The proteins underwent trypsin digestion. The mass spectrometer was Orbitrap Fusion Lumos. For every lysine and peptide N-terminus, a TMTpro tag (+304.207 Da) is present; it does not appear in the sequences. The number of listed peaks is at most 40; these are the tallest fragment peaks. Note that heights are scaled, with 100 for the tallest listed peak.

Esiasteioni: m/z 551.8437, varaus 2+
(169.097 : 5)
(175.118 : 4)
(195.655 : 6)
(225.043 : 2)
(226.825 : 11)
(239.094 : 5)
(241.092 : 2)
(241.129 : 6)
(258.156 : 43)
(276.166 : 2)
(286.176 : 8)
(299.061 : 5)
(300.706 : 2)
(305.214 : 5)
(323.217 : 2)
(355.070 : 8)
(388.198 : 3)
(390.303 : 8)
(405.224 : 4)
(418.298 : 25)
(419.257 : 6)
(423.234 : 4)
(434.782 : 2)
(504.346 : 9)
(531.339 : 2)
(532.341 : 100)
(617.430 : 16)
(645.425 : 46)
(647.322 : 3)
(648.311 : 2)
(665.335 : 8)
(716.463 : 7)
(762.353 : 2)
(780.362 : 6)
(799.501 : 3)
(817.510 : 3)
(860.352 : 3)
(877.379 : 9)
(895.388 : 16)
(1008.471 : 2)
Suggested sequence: NIIATPAV (95%)
Precursor error: +0.9 ppm
Share of listed intensity explained: 51%
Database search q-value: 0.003
Neutral mass: 1101.673 Da
Matched peaks: 169.097: PA internal, 286.176: y3, 305.214: intact tag, 419.257: b1, 504.346: a2, 532.341: b2, 617.430: a3, 645.425: b3, 716.463: b4, 799.501: b5-H2O, 817.510: b5
Probably mixed in: INLLDDNQFTR (3+, m/z 551.64): 175.118: y1, 276.166: y2, 423.234: y3, 665.335: y5, 780.362: y6, 895.388: y7, 1008.471: y8